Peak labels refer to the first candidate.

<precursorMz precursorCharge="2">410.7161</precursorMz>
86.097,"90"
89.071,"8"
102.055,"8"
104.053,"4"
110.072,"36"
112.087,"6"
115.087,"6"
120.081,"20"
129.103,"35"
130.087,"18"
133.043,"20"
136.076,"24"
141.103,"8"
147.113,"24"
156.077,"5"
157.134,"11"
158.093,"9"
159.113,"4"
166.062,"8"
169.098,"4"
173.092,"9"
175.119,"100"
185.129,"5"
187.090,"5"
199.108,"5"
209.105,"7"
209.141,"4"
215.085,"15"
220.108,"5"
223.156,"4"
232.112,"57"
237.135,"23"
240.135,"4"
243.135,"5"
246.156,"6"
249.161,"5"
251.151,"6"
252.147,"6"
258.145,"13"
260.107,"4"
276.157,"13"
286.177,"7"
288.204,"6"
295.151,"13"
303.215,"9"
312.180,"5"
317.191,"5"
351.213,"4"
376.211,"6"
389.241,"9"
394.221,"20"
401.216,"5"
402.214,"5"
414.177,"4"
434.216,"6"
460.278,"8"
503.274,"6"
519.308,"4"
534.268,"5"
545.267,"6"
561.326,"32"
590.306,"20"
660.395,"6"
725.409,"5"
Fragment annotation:
- 86.097: imm L/I
- 102.055: imm E
- 129.103: y1-H2O
- 130.087: y1-NH3
- 133.043: a1
- 147.113: y1
- 232.112: a2
- 258.145: y2-H2O
- 260.107: b2
- 276.157: y2
- 286.177: TAL internal
- 389.241: y3
- 414.177: b4-H2O
- 460.278: y4
- 561.326: y5
- 660.395: y6
Top candidate: C[Carbamidomethyl]VTALEK (very high, 99%)
Modified residues: carbamidomethylation on C1
Chemical formula: C34H61N9O12S
Mass error: +2.0 ppm
Cleavages seen: 6 of 6
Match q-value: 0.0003
Precursor neutral mass: 819.418 Da

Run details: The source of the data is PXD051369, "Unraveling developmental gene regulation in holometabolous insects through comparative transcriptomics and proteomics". Sample origin: Bombyx mori. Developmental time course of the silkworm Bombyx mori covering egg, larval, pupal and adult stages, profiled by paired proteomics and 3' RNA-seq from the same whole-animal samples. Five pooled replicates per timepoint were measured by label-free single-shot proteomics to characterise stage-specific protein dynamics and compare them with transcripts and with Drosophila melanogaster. Experimental condition: material: whole animal; time: pupa, day 3 post-pupation; stage: pupa. Digestion: trypsin. The instrument was Orbitrap Exploris 480, and the fragmentation method was HCD.